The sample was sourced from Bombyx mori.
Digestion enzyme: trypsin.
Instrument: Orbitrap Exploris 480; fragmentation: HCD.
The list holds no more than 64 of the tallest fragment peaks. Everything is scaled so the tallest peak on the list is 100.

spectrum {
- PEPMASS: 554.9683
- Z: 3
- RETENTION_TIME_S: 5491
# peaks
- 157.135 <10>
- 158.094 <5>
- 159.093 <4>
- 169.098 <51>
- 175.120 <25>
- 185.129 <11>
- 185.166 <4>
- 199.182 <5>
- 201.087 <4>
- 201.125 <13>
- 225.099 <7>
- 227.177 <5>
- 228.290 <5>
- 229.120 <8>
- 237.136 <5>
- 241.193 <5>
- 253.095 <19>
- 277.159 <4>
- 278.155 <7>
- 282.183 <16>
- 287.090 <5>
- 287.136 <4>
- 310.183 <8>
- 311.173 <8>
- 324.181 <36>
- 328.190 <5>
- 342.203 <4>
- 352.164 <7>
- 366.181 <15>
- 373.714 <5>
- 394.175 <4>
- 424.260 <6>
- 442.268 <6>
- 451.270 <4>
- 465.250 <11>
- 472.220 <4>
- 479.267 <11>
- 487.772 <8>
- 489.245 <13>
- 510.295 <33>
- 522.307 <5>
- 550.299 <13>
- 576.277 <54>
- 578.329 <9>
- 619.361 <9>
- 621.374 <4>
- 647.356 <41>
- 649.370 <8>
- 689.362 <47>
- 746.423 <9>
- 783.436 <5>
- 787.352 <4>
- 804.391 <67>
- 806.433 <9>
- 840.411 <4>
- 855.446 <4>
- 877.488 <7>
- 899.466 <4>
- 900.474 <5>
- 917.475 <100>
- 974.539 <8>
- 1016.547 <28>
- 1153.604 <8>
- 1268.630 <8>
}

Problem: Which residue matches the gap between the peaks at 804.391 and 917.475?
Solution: Spacing 113.084 -> leucine or isoleucine (L/I), residue mass 113.084.

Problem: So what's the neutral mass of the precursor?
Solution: Subtract 1.00728 from the m/z and multiply the result by 3: 1661.883 Da.

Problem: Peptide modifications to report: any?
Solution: Negative.

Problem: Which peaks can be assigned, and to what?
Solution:
157.135,internal AI-CO
158.094,y1-NH3
169.098,b2
175.120,y1
185.129,internal AI
199.182,internal II-CO
201.125,internal IS
225.099,internal DH-CO
227.177,internal II
229.120,internal ID
237.136,internal HV
253.095,internal DH
282.183,b3
287.136,y2-NH3
324.181,b6++
328.190,internal VLD
342.203,internal IID
352.164,internal DHV
366.181,internal IDH
373.714,b7++
465.250,internal IDHV
472.220,y4-NH3
479.267,internal IIDH
487.772,b9++
489.245,y4
510.295,b5
576.277,y5
619.361,a6
647.356,b6
689.362,y6
746.423,b7
804.391,y7
899.466,y8-H2O
917.475,y8
974.539,b9
1016.547,y9
1153.604,y10
1268.630,y11

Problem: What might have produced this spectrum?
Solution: PAIIDHVLDISGQER
Probability: 99%

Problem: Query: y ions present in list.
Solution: y1, y4, y5, y6, y7, y8, y9, y10 and y11.

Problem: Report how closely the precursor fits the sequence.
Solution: +5.6 ppm, based on a calculated m/z of 554.9652.

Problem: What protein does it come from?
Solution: Egg-specific protein (693022, Q17219), residues 307 to 321.